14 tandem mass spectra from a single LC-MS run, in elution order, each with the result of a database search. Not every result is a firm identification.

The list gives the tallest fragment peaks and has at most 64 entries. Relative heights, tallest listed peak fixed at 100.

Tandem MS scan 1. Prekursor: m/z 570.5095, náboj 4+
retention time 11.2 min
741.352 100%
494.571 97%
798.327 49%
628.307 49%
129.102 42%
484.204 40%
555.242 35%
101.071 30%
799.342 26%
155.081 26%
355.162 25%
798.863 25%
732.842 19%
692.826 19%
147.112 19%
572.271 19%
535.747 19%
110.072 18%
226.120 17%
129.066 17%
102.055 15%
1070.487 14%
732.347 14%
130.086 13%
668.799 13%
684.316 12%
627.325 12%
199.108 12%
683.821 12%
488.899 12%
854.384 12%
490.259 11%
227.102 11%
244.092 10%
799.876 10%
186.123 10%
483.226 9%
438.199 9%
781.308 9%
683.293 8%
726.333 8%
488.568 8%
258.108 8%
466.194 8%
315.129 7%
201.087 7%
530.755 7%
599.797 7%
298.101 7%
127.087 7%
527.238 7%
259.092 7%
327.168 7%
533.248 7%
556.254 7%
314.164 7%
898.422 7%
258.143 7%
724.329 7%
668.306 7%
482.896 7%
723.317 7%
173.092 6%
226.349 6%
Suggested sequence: PGAEEAQDPEGKGEQEHSQQK (confident, 99%)
Mods: none
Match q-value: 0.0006
Source protein: Chromogranin-A (CHGA, P10645)
Taxon: Homo sapiens
Observed mass: 2278.009 Da
Order not shown by the fragments: P1-G2, G13-E16, S18-Q20
Peak assignments:
m/z 101.07: imm Q
m/z 102.06: imm E
m/z 110.07: imm H
m/z 127.09: a2
m/z 129.07: int. GA
m/z 129.10: y1-18
m/z 130.09: y1-17
m/z 147.11: y1
m/z 155.08: b2
m/z 173.09: int. AE-28
m/z 186.12: int. GK
m/z 199.11: int. PE-28
m/z 201.09: int. AE
m/z 226.12: b3
m/z 227.10: int. PE
m/z 244.09: int. QD
m/z 258.11: int. EQ
m/z 258.14: y2-17
m/z 259.09: int. EE
m/z 314.16: y5^2+
m/z 315.13: int. AQD
m/z 327.17: a4
m/z 355.16: b4
m/z 466.19: b5-18
m/z 484.20: b5
m/z 490.26: y4
m/z 494.57: y13^3+
m/z 527.24: y9-17^2+
m/z 535.75: y9^2+
m/z 555.24: b6
m/z 599.80: y10^2+
m/z 627.33: y5
m/z 628.31: y11^2+
m/z 683.29: b7
m/z 683.82: y12-18^2+
m/z 684.32: y12-17^2+
m/z 692.83: y12^2+
m/z 732.35: y13-18^2+
m/z 732.84: y13-17^2+
m/z 741.35: y13^2+
m/z 781.31: b8-17
m/z 798.33: b8
m/z 798.86: y14^2+
m/z 854.38: y15-17^2+
m/z 898.42: y16^2+
m/z 1070.49: y9

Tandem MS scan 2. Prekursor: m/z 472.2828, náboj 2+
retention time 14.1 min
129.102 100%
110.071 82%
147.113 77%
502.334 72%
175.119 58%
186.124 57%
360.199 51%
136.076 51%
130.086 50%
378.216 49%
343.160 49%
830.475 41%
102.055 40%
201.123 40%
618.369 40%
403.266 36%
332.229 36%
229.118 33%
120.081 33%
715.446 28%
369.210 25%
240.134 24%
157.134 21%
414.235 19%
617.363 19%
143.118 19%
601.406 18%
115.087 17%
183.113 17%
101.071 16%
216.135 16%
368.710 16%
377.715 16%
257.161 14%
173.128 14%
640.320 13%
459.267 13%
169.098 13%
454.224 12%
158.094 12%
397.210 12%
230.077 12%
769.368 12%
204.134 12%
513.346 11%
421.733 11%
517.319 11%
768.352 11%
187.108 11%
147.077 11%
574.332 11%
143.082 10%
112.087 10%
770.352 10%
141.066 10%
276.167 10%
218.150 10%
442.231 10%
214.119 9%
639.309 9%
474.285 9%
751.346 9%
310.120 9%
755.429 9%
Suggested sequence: LDNVVAK[+57.0215]K (likely, 75%)
Observed mass: 942.551 Da
Peak assignments:
m/z 129.10: y1-18
m/z 130.09: y1-17
m/z 147.11: y1
m/z 201.12: a2
m/z 229.12: b2
m/z 332.23: y2
m/z 343.16: b3
m/z 403.27: y3
m/z 414.24: a4
m/z 442.23: b4
m/z 502.33: y4
m/z 601.41: y5
m/z 715.45: y6
m/z 830.48: y7

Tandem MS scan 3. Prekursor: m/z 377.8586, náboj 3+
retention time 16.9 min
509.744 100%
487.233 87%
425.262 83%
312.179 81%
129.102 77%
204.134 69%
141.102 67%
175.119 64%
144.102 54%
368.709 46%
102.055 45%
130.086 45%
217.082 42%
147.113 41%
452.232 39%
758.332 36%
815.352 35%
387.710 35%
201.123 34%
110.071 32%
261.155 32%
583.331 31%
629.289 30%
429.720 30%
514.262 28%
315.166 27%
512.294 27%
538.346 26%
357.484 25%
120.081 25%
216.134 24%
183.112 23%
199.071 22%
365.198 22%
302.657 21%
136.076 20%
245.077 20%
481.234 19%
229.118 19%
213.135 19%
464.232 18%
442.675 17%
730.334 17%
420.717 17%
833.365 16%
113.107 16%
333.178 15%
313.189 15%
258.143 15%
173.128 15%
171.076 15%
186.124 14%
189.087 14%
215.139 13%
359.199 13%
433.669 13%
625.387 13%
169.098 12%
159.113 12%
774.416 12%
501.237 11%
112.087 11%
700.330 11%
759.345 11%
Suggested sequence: LDELRD[+57.0215]EGK (possible, 40%); or LDE[+57.0215]LRDEGK (unlikely, 30%)
Observed mass: 1130.554 Da
Peak assignments for the first candidate:
m/z 102.06: imm E
m/z 112.09: imm R-17
m/z 129.10: y1-18
m/z 130.09: y1-17
m/z 147.11: y1
m/z 186.12: y2-18
m/z 201.12: a2
m/z 204.13: y2
m/z 229.12: b2
m/z 315.17: y3-18
m/z 333.18: y3
m/z 387.71: y6^2+
m/z 452.23: y7^2+
m/z 501.24: y8-17^2+
m/z 509.74: y8^2+
m/z 514.26: int. DELR
m/z 774.42: y6

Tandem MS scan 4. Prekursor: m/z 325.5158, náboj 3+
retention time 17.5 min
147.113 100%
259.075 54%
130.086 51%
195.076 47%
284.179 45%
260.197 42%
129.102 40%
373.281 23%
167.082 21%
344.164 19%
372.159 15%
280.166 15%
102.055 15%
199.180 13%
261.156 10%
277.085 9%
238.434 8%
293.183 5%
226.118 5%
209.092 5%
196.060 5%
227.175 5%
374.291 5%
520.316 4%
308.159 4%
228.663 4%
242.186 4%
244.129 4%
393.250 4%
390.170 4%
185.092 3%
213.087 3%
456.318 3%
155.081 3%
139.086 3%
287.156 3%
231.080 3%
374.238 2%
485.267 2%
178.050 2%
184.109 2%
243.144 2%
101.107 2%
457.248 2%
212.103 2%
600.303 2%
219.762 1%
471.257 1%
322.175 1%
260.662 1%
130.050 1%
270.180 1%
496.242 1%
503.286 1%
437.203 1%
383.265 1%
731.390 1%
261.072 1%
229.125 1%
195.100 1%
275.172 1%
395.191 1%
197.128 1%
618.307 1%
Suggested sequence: NKLDELNK isolated at M+1 (confident, 99%)
Mods: none
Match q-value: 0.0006
Source protein: Autotaxin (ENPP2, Q13822)
Taxon: Homo sapiens
Observed mass: 973.526 Da (M+1 peak)
Order not shown by the fragments: N1-K2
Peak assignments:
m/z 101.11: imm K
m/z 102.06: imm E
m/z 129.10: y1-18
m/z 130.09: y1-17
m/z 147.11: y1
m/z 226.12: b2-17
m/z 243.14: b2
m/z 244.13: y2-17
m/z 261.16: y2
m/z 374.24: y3
m/z 471.26: b4
m/z 485.27: y4-18
m/z 503.29: y4
m/z 600.30: b5
m/z 618.31: y5
m/z 731.39: y6

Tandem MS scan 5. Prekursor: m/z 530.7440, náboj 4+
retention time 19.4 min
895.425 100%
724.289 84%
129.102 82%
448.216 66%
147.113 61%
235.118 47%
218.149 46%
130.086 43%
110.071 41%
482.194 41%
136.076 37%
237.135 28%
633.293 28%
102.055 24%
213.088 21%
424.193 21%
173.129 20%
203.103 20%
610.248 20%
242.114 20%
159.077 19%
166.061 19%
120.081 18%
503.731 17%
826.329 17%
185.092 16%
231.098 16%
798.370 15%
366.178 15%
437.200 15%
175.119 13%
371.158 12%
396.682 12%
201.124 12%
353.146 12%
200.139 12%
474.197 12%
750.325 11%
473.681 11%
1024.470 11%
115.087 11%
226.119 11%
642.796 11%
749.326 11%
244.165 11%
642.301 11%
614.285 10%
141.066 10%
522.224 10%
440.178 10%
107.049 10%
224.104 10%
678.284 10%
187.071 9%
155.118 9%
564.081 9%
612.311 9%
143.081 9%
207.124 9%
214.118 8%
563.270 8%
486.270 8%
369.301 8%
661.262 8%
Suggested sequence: VHEN[+0.9840]ENIGTTEPGEHQEAK (probable, 85%); or VHENEN[+0.9840]IGTTEPGEHQEAK (unlikely, 10%)
Mods: deamidation on N4
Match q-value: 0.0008
Source protein: SPARC-like protein 1 (SPARCL1, Q14515)
Taxon: Homo sapiens
Observed mass: 2118.947 Da
Order not shown by the fragments: V1-H2, N4-E5, G8-T9, G13-E14, H15-E17
Peak assignments for the first candidate:
m/z 102.06: imm E
m/z 110.07: imm H
m/z 129.10: y1-18
m/z 130.09: y1-17
m/z 141.07: int. GT-18
m/z 147.11: y1
m/z 159.08: int. GT
m/z 185.09: int. TT-18
m/z 187.07: int. GE
m/z 200.14: y2-18
m/z 201.12: y2-17
m/z 203.10: int. TT
m/z 213.09: int. TE-18
m/z 218.15: y2
m/z 231.10: int. TE
m/z 237.14: b2
m/z 366.18: b3
m/z 448.22: y8^2+
m/z 503.73: y9-18^2+
m/z 563.27: y10^2+
m/z 610.25: b5
m/z 612.31: y5
m/z 633.29: y12-18^2+
m/z 642.30: y12^2+
m/z 678.28: int. PGEHQE
m/z 724.29: b6
m/z 798.37: y7
m/z 895.43: y8
m/z 1024.47: y9

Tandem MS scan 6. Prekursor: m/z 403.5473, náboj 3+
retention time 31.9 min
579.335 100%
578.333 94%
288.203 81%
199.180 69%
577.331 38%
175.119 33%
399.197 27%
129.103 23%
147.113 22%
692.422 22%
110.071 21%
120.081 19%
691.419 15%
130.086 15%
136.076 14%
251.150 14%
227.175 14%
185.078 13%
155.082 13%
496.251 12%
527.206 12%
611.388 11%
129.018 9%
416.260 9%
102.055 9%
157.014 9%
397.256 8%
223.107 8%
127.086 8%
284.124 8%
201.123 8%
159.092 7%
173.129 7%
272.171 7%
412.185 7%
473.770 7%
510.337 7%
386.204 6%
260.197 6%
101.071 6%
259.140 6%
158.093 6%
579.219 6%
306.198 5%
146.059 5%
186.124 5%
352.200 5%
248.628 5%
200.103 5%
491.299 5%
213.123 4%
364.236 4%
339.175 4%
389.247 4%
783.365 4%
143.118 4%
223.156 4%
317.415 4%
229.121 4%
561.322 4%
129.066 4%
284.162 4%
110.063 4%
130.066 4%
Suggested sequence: [+26.0157]-AGEQDATIHLK (probable, 85%)
Mods: an acetaldehyde adduct on the N-terminus
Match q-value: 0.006
Source protein: Neural cell adhesion molecule 1 (NCAM1, P13591)
Taxon: Homo sapiens
Observed mass: 1207.620 Da
Order not shown by the fragments: A1-G2
Peak assignments:
m/z 101.07: imm Q
m/z 102.06: imm E
m/z 110.07: imm H
m/z 127.09: a2
m/z 129.10: y1-18
m/z 130.09: y1-17
m/z 147.11: y1
m/z 155.08: b2
m/z 260.20: y2
m/z 284.12: b3
m/z 306.20: y5^2+
m/z 397.26: y3
m/z 412.19: b4
m/z 510.34: y4
m/z 527.21: b5
m/z 611.39: y5

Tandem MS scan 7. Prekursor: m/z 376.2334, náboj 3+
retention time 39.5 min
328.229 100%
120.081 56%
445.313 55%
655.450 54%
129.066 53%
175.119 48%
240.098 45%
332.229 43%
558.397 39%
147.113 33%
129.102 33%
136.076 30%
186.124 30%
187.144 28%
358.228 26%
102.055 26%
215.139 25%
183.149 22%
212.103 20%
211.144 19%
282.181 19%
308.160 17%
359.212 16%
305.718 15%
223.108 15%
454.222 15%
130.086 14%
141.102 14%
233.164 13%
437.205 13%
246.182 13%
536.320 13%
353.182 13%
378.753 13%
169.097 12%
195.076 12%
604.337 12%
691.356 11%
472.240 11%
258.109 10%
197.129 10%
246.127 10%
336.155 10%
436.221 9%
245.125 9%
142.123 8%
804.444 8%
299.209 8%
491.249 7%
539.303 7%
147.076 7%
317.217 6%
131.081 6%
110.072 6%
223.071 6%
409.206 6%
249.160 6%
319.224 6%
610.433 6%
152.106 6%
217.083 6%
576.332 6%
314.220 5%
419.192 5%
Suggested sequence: EQLTPLIK[+57.0215]K (probable, 90%)
Mods: carbamidomethylation on K8
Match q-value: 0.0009
Source protein: Apolipoprotein A-II (APOA2, P02652)
Taxon: Homo sapiens
Observed mass: 1125.678 Da
Order not shown by the fragments: E1-Q2
Peak assignments:
m/z 102.06: a1
m/z 129.10: y1-18
m/z 130.09: y1-17
m/z 147.11: y1
m/z 240.10: b2-18
m/z 258.11: b2
m/z 314.22: y2-18
m/z 328.23: y5^2+
m/z 332.23: y2
m/z 353.18: b3-18
m/z 378.75: y6^2+
m/z 445.31: y3
m/z 472.24: b4
m/z 558.40: y4
m/z 655.45: y5

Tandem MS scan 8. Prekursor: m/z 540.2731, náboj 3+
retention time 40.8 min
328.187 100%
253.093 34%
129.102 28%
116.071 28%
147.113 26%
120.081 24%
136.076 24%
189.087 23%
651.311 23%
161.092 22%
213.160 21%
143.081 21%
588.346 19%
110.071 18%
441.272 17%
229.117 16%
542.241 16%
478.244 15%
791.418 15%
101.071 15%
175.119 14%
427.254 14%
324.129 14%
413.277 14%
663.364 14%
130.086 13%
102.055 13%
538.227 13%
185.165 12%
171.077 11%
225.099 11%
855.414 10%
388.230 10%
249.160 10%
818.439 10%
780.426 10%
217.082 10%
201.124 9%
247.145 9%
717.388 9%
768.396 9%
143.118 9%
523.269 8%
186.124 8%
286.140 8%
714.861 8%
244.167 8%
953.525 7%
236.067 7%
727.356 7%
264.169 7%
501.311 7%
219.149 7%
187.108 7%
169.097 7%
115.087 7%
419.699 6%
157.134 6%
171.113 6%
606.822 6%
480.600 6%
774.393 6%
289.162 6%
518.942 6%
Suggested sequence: DHAVDLIQK[+57.0215]GYM[+15.9949]R (likely, 75%)
Observed mass: 1617.797 Da
Peak assignments:
m/z 101.07: imm Q
m/z 110.07: imm H
m/z 136.08: imm Y
m/z 175.12: y1
m/z 225.10: a2
m/z 253.09: b2
m/z 286.14: int. AVD
m/z 324.13: b3
m/z 328.19: int. VDL
m/z 419.70: y6-17^2+
m/z 441.27: int. VDLI
m/z 478.24: y4-64
m/z 518.94: precursor-64^3+
m/z 538.23: b5
m/z 542.24: y4
m/z 651.31: b6
m/z 727.36: y5
m/z 791.42: y6-64
m/z 855.41: y6

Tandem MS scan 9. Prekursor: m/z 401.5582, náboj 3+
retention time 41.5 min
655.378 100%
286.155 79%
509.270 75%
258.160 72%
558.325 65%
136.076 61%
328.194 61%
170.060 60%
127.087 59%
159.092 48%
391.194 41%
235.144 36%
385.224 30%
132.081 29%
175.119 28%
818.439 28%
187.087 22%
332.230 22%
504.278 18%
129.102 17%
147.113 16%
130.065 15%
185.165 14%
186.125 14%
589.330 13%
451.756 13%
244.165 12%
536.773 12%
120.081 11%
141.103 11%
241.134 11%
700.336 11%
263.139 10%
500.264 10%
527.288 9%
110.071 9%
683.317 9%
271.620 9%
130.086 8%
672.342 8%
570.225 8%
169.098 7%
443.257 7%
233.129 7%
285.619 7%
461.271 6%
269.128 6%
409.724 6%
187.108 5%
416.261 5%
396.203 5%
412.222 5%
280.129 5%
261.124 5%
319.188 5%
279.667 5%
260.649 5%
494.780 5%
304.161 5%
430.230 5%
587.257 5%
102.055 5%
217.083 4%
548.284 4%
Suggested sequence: VWVYPPEK[+57.0215]K (likely, 70%)
Observed mass: 1201.653 Da
Peak assignments:
m/z 102.06: imm E
m/z 129.10: y1-18
m/z 130.09: y1-17
m/z 136.08: imm Y
m/z 147.11: y1
m/z 159.09: imm W
m/z 233.13: int. YP-28
m/z 235.14: int. VY-28
m/z 258.16: a2
m/z 261.12: int. YP
m/z 263.14: int. VY
m/z 279.67: y4^2+
m/z 286.16: b2
m/z 319.19: y5-18^2+
m/z 328.19: y5^2+
m/z 332.23: y2
m/z 385.22: b3
m/z 409.72: y6^2+
m/z 412.22: int. PEK[+57.0215]
m/z 443.26: y3-18
m/z 461.27: y3
m/z 509.27: int. PPEK[+57.0215]
m/z 548.28: b4
m/z 558.33: y4
m/z 655.38: y5
m/z 818.44: y6

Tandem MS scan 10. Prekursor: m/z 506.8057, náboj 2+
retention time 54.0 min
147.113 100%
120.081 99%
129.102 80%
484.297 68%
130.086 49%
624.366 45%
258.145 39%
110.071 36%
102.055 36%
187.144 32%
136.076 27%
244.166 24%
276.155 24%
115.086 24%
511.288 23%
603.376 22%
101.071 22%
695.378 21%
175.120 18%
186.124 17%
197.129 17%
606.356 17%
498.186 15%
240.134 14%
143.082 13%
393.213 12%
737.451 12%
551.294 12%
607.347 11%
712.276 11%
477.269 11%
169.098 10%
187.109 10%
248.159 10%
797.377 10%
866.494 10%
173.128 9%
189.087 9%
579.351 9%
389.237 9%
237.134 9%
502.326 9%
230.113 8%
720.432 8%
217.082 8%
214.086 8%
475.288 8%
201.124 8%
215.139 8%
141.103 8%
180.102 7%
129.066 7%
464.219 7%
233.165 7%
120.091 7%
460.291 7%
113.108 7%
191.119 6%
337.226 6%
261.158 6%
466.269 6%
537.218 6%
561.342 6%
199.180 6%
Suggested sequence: [+42.0106]-QIVQLIEK (likely, 75%)
Observed mass: 1011.597 Da
Peak assignments:
m/z 101.07: imm Q
m/z 102.06: imm E
m/z 129.10: y1-18
m/z 130.09: y1-17
m/z 143.08: a1
m/z 147.11: y1
m/z 258.15: y2-18
m/z 276.16: y2
m/z 389.24: y3
m/z 502.33: y4
m/z 511.29: b4
m/z 606.36: b5-18
m/z 607.35: b5-17
m/z 624.37: b5
m/z 720.43: b6-17
m/z 737.45: b6
m/z 866.49: b7

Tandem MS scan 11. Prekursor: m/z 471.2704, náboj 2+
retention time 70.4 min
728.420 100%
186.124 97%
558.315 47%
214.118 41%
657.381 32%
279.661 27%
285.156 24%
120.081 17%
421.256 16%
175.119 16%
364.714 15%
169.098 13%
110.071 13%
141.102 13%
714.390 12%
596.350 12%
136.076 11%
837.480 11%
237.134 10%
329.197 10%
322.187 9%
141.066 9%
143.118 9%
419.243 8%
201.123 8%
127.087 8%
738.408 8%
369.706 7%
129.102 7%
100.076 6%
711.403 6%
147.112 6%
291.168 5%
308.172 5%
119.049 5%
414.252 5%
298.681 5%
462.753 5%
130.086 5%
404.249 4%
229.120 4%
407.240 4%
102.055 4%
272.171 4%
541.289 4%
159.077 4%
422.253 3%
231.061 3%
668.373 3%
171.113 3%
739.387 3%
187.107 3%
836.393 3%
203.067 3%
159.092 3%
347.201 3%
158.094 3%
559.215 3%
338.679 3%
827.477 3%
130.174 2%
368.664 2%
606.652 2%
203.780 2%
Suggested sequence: NVAVHVFR (confident, 99%)
Mods: none
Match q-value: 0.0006
Source protein: Transthyretin (TTR, P02766)
Taxon: Homo sapiens
Observed mass: 940.526 Da
Order not shown by the fragments: none
Peak assignments:
m/z 110.07: imm H
m/z 120.08: imm F
m/z 143.12: int. VA-28
m/z 158.09: y1-17
m/z 171.11: int. VA
m/z 175.12: y1
m/z 186.12: a2
m/z 214.12: b2
m/z 237.13: int. VH
m/z 279.66: y4^2+
m/z 285.16: b3
m/z 308.17: int. AVH
m/z 322.19: y2
m/z 329.20: y5^2+
m/z 364.71: y6^2+
m/z 407.24: int. VAVH
m/z 414.25: y7^2+
m/z 421.26: y3
m/z 462.75: precursor-17^2+
m/z 541.29: y4-17
m/z 558.32: y4
m/z 657.38: y5
m/z 728.42: y6

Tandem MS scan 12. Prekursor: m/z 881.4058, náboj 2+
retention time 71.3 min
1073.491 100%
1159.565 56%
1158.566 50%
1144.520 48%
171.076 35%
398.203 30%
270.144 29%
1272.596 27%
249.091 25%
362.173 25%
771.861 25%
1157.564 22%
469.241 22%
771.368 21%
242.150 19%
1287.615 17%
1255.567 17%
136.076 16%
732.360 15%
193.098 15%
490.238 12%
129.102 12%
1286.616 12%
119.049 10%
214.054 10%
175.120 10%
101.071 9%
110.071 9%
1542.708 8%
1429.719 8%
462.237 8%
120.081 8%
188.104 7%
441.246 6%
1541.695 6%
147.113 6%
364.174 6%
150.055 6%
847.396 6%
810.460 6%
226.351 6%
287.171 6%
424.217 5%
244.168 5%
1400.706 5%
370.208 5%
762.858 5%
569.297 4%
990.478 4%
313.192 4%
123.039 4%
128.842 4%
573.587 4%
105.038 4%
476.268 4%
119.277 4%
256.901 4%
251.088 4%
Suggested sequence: GYP[+15.9949]GVQAPEDLEWER (likely, 70%)
Observed mass: 1760.797 Da
Peak assignments:
m/z 101.07: imm Q
m/z 136.08: imm Y
m/z 175.12: y1
m/z 193.10: a2
m/z 270.14: int. P[+15.9949]GV
m/z 398.20: int. P[+15.9949]GVQ
m/z 462.24: a5
m/z 469.24: int. P[+15.9949]GVQA
m/z 490.24: b5
m/z 732.36: y5
m/z 762.86: y13-17^2+
m/z 771.37: y13^2+
m/z 847.40: y6
m/z 1073.49: y8
m/z 1144.52: y9
m/z 1255.57: b12-17
m/z 1272.60: b12
m/z 1541.70: y13
m/z 1542.71: y13 13C

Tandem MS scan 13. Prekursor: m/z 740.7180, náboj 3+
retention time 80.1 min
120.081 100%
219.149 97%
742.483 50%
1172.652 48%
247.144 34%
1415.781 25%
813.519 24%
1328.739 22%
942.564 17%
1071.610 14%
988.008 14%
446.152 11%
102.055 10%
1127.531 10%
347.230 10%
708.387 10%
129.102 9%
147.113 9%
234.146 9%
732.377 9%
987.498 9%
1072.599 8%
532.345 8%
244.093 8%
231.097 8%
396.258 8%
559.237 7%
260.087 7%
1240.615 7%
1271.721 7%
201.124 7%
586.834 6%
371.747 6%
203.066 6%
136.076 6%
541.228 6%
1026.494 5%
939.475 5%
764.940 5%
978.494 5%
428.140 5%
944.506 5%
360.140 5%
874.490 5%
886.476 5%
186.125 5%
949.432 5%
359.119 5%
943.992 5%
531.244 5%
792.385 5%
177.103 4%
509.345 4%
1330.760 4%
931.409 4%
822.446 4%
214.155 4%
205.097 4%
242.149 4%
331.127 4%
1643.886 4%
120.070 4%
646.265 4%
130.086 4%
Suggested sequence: VFSNGADLSGVTEEAPLK[+58.0055]LSK (unlikely, 25%)
Observed mass: 2219.132 Da
Peak assignments:
m/z 102.06: imm E
m/z 120.08: imm F
m/z 129.10: y1-18
m/z 130.09: y1-17
m/z 147.11: y1
m/z 219.15: a2
m/z 234.15: y2
m/z 244.09: int. GAD
m/z 247.14: b2
m/z 347.23: y3
m/z 360.14: int. TEE
m/z 931.41: b10-17
m/z 943.99: y18^2+
m/z 978.49: y19-18^2+
m/z 987.50: y19^2+
m/z 988.01: y19^2+ 13C
m/z 1072.60: y9

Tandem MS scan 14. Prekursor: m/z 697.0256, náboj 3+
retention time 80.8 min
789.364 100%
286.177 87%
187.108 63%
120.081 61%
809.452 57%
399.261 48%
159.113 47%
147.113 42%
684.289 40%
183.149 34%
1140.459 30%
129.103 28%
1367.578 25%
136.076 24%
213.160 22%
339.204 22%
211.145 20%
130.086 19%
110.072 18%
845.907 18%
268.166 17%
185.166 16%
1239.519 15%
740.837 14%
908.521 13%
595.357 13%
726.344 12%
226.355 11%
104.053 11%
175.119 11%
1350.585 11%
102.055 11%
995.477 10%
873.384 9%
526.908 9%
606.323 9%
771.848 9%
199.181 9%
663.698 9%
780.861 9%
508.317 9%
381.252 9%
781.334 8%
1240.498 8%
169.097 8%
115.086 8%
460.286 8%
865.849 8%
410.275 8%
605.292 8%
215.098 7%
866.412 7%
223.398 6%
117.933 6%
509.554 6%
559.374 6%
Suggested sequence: SVVLIPLGAVD[-18.0106]DGEHSQNEK (unlikely, 35%); or SVVLIPLGAVDD[-18.0106]GEHSQNEK (unlikely, 35%); or SVVLIPLGAVDDGE[-18.0106]HSQNEK (unlikely, 15%)
Source protein: Beta-Ala-His dipeptidase (CNDP1, Q96KN2)
Taxon: Homo sapiens
Observed mass: 2088.055 Da
Peak assignments for the first candidate:
m/z 102.06: imm E
m/z 110.07: imm H
m/z 129.10: y1-18
m/z 130.09: y1-17
m/z 147.11: y1
m/z 159.11: a2
m/z 169.10: b2-18
m/z 183.15: int. IP-28
m/z 185.17: int. VL-28
m/z 187.11: b2
m/z 211.15: int. IP
m/z 213.16: int. VL
m/z 268.17: b3-18
m/z 286.18: b3
m/z 339.20: int. PLGA
m/z 381.25: b4-18
m/z 399.26: b4
m/z 605.29: y5
m/z 684.29: y13^2+
m/z 740.84: y14^2+
m/z 780.86: y15-17^2+
m/z 789.36: y15^2+
m/z 845.91: y16^2+
m/z 1140.46: y10
m/z 1239.52: y11
m/z 1367.58: y13

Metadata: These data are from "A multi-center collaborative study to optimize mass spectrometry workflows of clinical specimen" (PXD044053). The material is from Homo sapiens. Digested with trypsin. Peptides were fragmented with HCD.